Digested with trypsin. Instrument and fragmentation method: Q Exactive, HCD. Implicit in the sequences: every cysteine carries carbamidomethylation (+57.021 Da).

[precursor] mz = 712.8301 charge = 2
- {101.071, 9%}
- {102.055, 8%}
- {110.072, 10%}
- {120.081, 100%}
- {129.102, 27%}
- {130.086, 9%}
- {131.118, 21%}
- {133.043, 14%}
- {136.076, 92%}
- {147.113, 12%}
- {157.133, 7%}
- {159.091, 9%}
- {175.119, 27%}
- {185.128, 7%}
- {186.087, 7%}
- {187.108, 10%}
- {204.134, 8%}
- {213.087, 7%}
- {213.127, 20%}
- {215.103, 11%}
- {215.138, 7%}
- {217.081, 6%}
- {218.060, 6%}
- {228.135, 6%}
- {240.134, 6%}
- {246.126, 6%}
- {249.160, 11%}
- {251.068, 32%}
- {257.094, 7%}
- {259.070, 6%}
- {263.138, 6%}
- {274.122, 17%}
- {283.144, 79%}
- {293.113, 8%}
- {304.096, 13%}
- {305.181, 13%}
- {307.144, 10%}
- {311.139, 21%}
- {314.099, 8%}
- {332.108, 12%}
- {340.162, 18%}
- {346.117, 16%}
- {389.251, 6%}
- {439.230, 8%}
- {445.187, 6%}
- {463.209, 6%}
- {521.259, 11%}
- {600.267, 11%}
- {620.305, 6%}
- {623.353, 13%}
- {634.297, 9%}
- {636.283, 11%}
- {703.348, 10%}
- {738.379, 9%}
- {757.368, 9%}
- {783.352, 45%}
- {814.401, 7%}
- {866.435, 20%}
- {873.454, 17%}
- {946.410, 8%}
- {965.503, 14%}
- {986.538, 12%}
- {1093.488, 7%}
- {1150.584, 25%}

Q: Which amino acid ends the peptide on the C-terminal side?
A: K, that is, lysine.

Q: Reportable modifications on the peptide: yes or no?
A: No reportable modification.

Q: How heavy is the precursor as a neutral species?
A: Using (m/z − 1.00728) × 2, the mass is 1423.646 Da.

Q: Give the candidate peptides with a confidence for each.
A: FYEEVHALECK
Confidence: 0.98
Next best: none

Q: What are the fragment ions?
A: 120.081 [immonium F], 136.076 [immonium Y], 283.144 [a2], 129.102 [y1-H2O], 311.139 [b2], 133.043 [immonium C(cam)], 147.113 [y1], 110.072 [immonium H], 307.144 [y2], 757.368 [y6], 130.086 [y1-NH3], 102.055 [immonium E], 620.305 [y5]

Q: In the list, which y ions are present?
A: y1, y2, y5 and y6.

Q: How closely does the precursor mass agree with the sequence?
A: Against the calculated m/z of 712.8294, the error is +1.0 ppm.